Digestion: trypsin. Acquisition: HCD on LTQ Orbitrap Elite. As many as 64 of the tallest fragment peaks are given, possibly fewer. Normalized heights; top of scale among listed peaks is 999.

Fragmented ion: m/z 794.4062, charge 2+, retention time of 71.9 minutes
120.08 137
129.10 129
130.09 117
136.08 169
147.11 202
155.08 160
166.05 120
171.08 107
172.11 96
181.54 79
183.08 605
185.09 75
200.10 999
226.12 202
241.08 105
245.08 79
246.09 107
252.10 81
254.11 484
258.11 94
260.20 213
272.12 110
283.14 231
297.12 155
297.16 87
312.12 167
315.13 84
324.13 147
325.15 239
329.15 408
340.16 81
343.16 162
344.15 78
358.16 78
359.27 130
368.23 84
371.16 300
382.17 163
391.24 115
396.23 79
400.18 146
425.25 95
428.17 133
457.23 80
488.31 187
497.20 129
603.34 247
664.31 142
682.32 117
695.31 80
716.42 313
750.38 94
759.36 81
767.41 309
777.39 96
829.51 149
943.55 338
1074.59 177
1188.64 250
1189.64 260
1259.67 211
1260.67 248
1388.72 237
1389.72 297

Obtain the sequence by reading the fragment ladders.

Precursor at m/z 794.4062 and 2+, hence neutral mass 1586.798 Da.

y ladder as read from the C-terminus, with water plus a proton (19.018) as the base:
y1 147.11: +128.09 = K
y2 260.20: +113.09 = L/I
y3 359.27: +99.07 = V
y4 488.31: +129.04 = E
y5 603.34: +115.03 = D
y6 716.42: +113.08 = L/I
y7 829.51: +113.09 = L/I
y8 943.55: +114.04 = N
y9 1074.59: +131.04 = M
y10 1188.64: +114.05 = N
y11 1259.67: +71.03 = A
y12 1388.72: +129.05 = E
Delta mass, final y ion to intact peptide (MH+): 199.09 = a gap (could be A + Q, in either order)

b series | from N-terminus | start H+ (1.007):
b2 200.10: +199.09 = a gap (could be A + Q, in either order)
b3 329.15: +129.05 = E
b4 400.18: +71.03 = A

The steps fix [199.09 Da]EANMNLLDEVLK, where a mass stands for residues that they leave open. Mass does not tell L from I, so L stands for either.

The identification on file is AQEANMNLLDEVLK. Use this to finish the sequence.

199.09: AQ, 199.096 by calculation
Calculated mass 1586.797 Da; observed 1586.798 Da.

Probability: 0.99
Peak annotations:
b2+ 200.10
b2-NH3+ 183.08
b3+ 329.15
y8+ 943.55
y6+ 716.42
y12+ isotope 1389.72
y10+ isotope 1189.64
y10+ 1188.64
y11+ isotope 1260.67
y5+ 603.34
y12+ 1388.72
y2+ 260.20
y11+ 1259.67
y1+ 147.11
y4+ 488.31
y9+ 1074.59
b3-NH3+ 312.12
b4-H2O+ 382.17
int EAN-H2O 297.12
y7+ 829.51
b4+ 400.18
y3+ 359.27
b5-NH3+ 497.20
y1-H2O+ 129.10
y1-NH3+ 130.09
int NM 246.09
a2+ 172.11
y13-NH3++ 750.38
int QE 258.11
int EAN 315.13
int LDEV 457.23
int DE 245.08
int DEV 344.15
int LDE 358.16